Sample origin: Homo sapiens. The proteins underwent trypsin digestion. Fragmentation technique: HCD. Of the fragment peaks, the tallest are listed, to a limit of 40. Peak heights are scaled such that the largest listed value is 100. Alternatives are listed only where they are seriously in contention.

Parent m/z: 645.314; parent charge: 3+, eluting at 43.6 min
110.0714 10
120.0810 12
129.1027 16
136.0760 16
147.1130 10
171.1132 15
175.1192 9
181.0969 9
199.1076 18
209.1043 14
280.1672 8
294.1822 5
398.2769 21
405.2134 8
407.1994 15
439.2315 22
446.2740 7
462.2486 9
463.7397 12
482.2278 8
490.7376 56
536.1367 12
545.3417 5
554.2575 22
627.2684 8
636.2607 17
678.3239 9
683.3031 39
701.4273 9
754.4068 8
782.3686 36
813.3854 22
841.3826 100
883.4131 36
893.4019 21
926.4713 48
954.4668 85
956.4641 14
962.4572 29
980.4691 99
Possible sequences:
* GTFRESYIPTVEDTYR, probability 0.99
PTMs: none
Matched intensity: 76%
Backbone bonds with an ion: 10 of 15
Residues whose order the peaks leave open: G1-R4, E5-S6, T14-Y15
Matched peaks:
175.1192 y1 +R
439.2315 y3 +TY
554.2575 y4 +D
683.3031 y5 +E
782.3686 y6 +V
883.4131 y7 +T
980.4691 y8 +P
490.7376 y8(2+)
462.2486 b4
678.3239 b6 +ES
841.3826 b7 +Y
954.4668 b8 +I
962.4572 y8-H2O
482.2278 y8-NH3(2+)
813.3854 a7
926.4713 a8
171.1132 PT-CO internal
181.0969 PT-H2O internal
199.1076 PT internal
120.0810 Imm-F
136.0760 Imm-Y